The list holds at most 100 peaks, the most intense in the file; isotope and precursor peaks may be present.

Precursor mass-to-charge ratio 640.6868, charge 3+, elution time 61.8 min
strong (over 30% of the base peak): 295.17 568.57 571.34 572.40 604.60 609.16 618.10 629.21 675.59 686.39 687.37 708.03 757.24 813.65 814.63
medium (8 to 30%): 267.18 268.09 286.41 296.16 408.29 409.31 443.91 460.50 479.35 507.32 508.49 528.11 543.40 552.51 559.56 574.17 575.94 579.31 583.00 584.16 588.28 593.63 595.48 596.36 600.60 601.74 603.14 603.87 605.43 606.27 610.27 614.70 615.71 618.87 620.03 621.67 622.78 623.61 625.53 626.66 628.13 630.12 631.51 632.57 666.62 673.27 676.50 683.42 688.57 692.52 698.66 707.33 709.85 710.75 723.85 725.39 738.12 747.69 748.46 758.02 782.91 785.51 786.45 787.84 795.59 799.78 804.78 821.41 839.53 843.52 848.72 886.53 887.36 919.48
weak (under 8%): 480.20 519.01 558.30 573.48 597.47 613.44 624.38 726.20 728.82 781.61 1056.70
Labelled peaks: y5 571.34, y6 +D 686.39, y7 +V 785.51, y8 +T 886.53, y8²⁺ 443.91, y13²⁺ 707.33, y14²⁺ +V 757.24, y15²⁺ +L 813.65, b2 +FF 295.17, b3 +L 408.29, b4 +V 507.32, b6 +AN 692.52, b8 +KV 919.48, b8²⁺ 460.50, b10²⁺ +DT 568.57, b11²⁺ +V 618.10, b12²⁺ +D 675.59, b13²⁺ +P 723.85, b14²⁺ +D 781.61, a2 267.18, b3 isotope 409.31, b4 isotope 508.49, y5 isotope 572.40, y6 isotope 687.37
Leading candidate: FFLVANKVDTVDPDIAR
Chance of being right: 0.99
Also possible: nothing close
Mods: none; Formula: C88H138N22O26; Share of listed intensity explained: 40%; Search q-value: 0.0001; Measured neutral mass: 1919.039 Da; Order not shown by the fragments: A5-N6, K7-V8, I15-R17

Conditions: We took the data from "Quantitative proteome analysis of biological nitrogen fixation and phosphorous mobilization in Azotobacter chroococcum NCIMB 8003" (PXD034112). The sample: organism: Azotobacter chroococcum; strain: NCIMB 8003; material: cells. Protein digestion was performed with trypsin. MS instrument: Orbitrap Fusion | fragmentation: CID. The fragment scans are low resolution (about ±0.5 m/z).